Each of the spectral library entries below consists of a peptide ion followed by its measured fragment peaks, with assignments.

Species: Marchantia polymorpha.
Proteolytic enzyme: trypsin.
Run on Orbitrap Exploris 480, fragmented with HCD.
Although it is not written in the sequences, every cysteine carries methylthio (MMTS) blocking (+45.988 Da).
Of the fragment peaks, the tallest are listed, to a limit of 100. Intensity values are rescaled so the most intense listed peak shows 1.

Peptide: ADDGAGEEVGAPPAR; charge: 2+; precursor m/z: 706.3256
129.066,0.05 [GA internal] 129.102,0.03 136.076,0.02 141.066,0.07 143.081,0.02 147.113,0.02
159.076,0.07 [a2+] 169.097,0.02 [AP internal] 173.055,0.08 [DG internal] 175.119,0.13 [y1+] 185.092,0.03 186.087,0.03 [GAG internal]
187.071,0.22 [b2+] 199.071,0.03 213.087,0.07 216.098,0.02 244.092,0.13 [DGA internal] 246.156,0.02 [y2+]
258.108,0.06 [AGE internal] 283.176,0.02 284.088,0.02 [b3-H2O+] 284.161,0.03 287.134,0.02 288.082,0.10 [DDG internal]
290.146,0.02 295.104,0.02 297.119,0.02 301.114,0.04 [DGAG internal] 302.098,0.08 [b3+] 313.114,0.06
314.098,0.02 315.129,0.08 [GAGE internal] 316.078,0.02 316.113,0.07 [GEE internal] 325.114,0.02 326.183,0.02 [y3-NH3+]
328.114,0.06 331.126,0.03 [a4+] 339.130,0.02 339.167,0.02 341.109,0.10 [b4-H2O+] 343.125,0.02
343.209,0.08 [y3+] 355.125,0.02 359.119,0.18 [b4+] 367.124,0.04 372.153,0.02 380.229,0.06
384.152,0.07 385.134,0.05 387.115,0.02 387.152,0.03 [AGEE internal] 394.138,0.02 397.171,0.02
398.132,0.03 402.161,0.08 [a5+] 408.151,0.02 412.146,0.07 [b5-H2O+] 415.183,0.02 [GEEV internal] 416.143,0.02
422.251,0.04 [y4-H2O+] 423.235,0.20 [y4-NH3+] 426.162,0.04 430.156,0.11 [b5+] 440.261,1.00 [y4+] 443.190,0.02
444.174,0.03 456.172,0.03 469.168,0.03 [b6-H2O+] 491.282,0.02 497.237,0.02 511.298,0.13 [y5+]
514.176,0.02 543.243,0.02 545.186,0.02 559.199,0.03 568.319,0.91 [y6+] 570.215,0.03
580.200,0.02 598.210,0.06 [b7-H2O+] 605.299,0.02 616.220,0.04 [b7+] 667.387,0.49 [y7+] 674.228,0.02
688.366,0.11 689.346,0.20 727.254,0.05 [b8-H2O+] 745.262,0.06 [b8+] 778.422,0.03 [y8-H2O+] 796.335,0.02
796.430,0.49 [y8+] 826.321,0.02 [b9-H2O+] 925.473,0.22 [y9+] 954.380,0.02 [b11-H2O+] 964.489,0.05 [y10-H2O+] 982.493,0.85 [y10+]
1053.532,0.15 [y11+] 1110.552,0.12 [y12+] 1123.444,0.02 1225.578,0.07 [y13+]
Confidence: 0.99

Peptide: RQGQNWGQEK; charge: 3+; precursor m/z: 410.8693
129.102,0.36 [y1-H2O+] 130.065,0.83 130.086,0.18 [y1-NH3+] 139.086,0.09 147.113,0.28 [y1+] 159.091,1.00 [Imm-W]
159.651,0.08 169.061,0.10 170.060,0.26 186.087,0.27 [QG internal] 240.135,0.08 251.508,0.09
258.145,0.24 [y2-H2O+] 276.155,0.16 [y2+] 285.166,0.09 [b2+] 342.187,0.26 [b3+] 346.150,0.11 359.215,0.43
363.177,0.09 369.174,0.09 386.205,0.10 [y3-H2O+] 387.185,0.12 [y3-NH3+] 405.195,0.14 [precursor-NH3+++] 444.210,0.10 [y4-NH3+]
461.235,0.92 [y4+] 470.247,0.46 [b4+] 517.718,0.08 522.247,0.09 526.236,0.11 542.760,0.13
556.293,0.19 [a5+] 567.262,0.12 [b5-NH3+] 584.288,0.62 [b5+] 647.309,0.17 [y5+] 702.343,0.15 744.332,0.11 [y6-NH3+]
761.356,0.14 [y6+]
Confidence: 0.99

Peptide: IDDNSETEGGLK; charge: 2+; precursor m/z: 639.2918
129.054,0.04 129.102,0.17 [y1-H2O+] 129.389,0.05 130.086,0.09 [y1-NH3+] 131.070,0.13 136.075,0.08
147.113,0.22 [y1+] 149.080,0.06 155.117,0.03 157.133,0.07 159.076,0.04 175.118,0.05
183.113,0.26 185.055,0.07 189.087,0.03 199.071,0.03 201.123,0.44 [a2+] 202.082,0.06 [NS internal]
203.066,0.04 [DD-CO internal] 213.050,0.03 228.097,0.05 229.118,0.40 [b2+] 230.076,0.09 [DN internal] 231.061,0.07 [DD internal]
246.108,0.07 258.144,0.03 260.196,0.07 [y2+] 300.082,0.03 300.119,0.04 317.108,0.05 [DNS internal]
317.218,0.14 [y3+] 331.208,0.10 341.181,0.04 344.145,0.16 [b3+] 345.103,0.06 [DDN internal] 345.143,0.03 [TEGG internal]
359.190,0.03 370.206,0.05 374.239,0.53 [y4+] 383.118,0.03 395.155,0.04 401.699,0.03 [y8-H2O++]
413.165,0.07 414.124,0.04 432.138,0.03 [DDNS internal] 485.269,0.06 [y5-H2O+] 497.260,0.09 500.199,0.04
503.281,0.29 [y5+] 536.287,0.03 556.226,0.03 574.238,0.03 [y11-NH3++] 586.258,0.07 592.314,0.04
604.267,0.03 604.329,0.56 [y6+] 610.328,0.04 616.789,0.06 621.301,0.03 622.287,0.03
627.186,0.03 629.796,0.04 630.289,0.04 [precursor-H2O++] 706.348,0.05 715.363,0.09 [y7-H2O+] 733.372,0.35 [y7+]
755.247,0.03 758.400,0.03 773.259,0.04 774.241,0.03 802.390,0.07 [y8-H2O+] 803.368,0.04
820.400,0.78 [y8+] 832.433,0.08 904.448,0.03 906.474,0.08 916.439,0.03 [y9-H2O+] 917.419,0.15 [y9-NH3+]
919.455,0.11 934.444,0.33 [y9+] 946.396,0.07 962.502,0.05 980.512,0.08 1014.440,0.05
1031.461,0.09 [y10-H2O+] 1032.444,0.20 [y10-NH3+] 1036.540,0.04 1049.472,0.67 [y10+] 1054.545,0.14 1060.452,0.03
1111.451,0.03 1111.587,0.03 1128.596,0.10 1129.463,0.06 1146.485,0.16 [y11-H2O+] 1147.477,0.35 [y11-NH3+]
1164.499,1.00 [y11+] 1165.337,0.03 1174.482,0.03 1175.467,0.07
Confidence: 0.90

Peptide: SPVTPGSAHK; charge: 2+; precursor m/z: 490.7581
128.107,0.03 129.102,0.05 [y1-H2O+] 130.086,0.04 [y1-NH3+] 147.112,0.09 [y1+] 156.076,0.03 157.097,0.46 [a2+]
169.133,0.19 [PV-CO internal] 173.128,0.03 [VT-CO internal] 177.222,0.01 185.092,0.50 [b2+] 197.128,0.12 [PV internal] 201.123,0.07 [VT internal]
209.103,0.02 [AH internal] 213.125,0.02 214.154,0.02 226.156,0.02 227.113,0.01 238.155,0.02
244.165,0.02 266.147,0.14 [b3-H2O+] 266.164,0.04 268.129,0.02 280.165,0.03 [PVT-H2O internal] 284.160,0.16 [b3+]
284.174,0.08 [y2+] 289.655,0.03 [y6-H2O++] 298.176,0.12 [PVT internal] 298.661,0.07 [y6++] 313.151,0.04 [PGSA internal] 330.177,0.02
340.184,0.02 349.186,0.05 [y7++] 353.157,0.03 [GSAH internal] 355.208,0.03 [y3+] 357.212,0.04 [a4+] 367.196,0.13 [b4-H2O+]
385.208,0.14 [b4+] 389.166,0.02 389.714,0.03 [y8-H2O++] 396.189,0.02 422.212,0.09 438.240,0.05 [y9-H2O++]
442.240,0.04 [y4+] 447.245,0.09 [y9++] 450.209,0.20 [PGSAH internal] 468.220,0.12 481.250,0.03 [y5-H2O+] 499.262,0.10 [y5+]
523.262,0.02 533.245,0.03 551.257,0.03 569.265,0.05 578.304,0.12 [y6-H2O+] 596.314,1.00 [y6+]
599.842,0.03 614.339,0.01 617.301,0.02 632.312,0.02 650.326,0.03 653.338,0.04
661.340,0.02 679.352,0.11 697.361,0.50 778.419,0.05 [y8-H2O+] 796.430,0.20 [y8+] 893.482,0.02 [y9+]
Confidence: 0.90